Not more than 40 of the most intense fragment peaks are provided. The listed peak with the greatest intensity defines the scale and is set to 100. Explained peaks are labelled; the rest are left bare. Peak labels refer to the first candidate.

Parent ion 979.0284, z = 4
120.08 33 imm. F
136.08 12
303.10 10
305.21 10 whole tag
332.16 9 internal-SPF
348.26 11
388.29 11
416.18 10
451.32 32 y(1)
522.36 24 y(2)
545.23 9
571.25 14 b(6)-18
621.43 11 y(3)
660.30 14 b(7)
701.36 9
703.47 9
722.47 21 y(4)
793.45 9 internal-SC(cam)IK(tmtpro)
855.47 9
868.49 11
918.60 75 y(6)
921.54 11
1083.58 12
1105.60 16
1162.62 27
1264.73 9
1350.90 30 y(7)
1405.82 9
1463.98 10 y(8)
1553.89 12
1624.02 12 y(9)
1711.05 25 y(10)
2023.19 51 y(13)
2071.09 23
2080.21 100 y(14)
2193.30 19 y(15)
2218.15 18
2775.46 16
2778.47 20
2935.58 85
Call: (ac)-ASPFSGALQLTDLDDFIGPSQSC(cam)IK(tmtpro)PVTVAK(tmtpro), probability 90%
Molecular formula: C163[13C]14H284N38[15N]4O54S
Theoretical neutral mass: 3912.0840 Da
Intensity explained: 58%
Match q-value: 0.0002
Taxon: Rattus norvegicus
Measured neutral mass: 3912.084 Da
Residues the ladder does not order: A1-A7, L8-F16, P19-Q21, P26-V27

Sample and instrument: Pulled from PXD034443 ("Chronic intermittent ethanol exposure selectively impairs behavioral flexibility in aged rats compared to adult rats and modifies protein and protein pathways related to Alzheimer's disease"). The sample is from Rattus norvegicus. Conditions of this sample: material: hippocampus; time: aged (70 weeks old at start); tmt mix: ethanol gavage and water gavage rats; fraction: 7. The digesting enzyme was trypsin. Instrument = Q Exactive HF.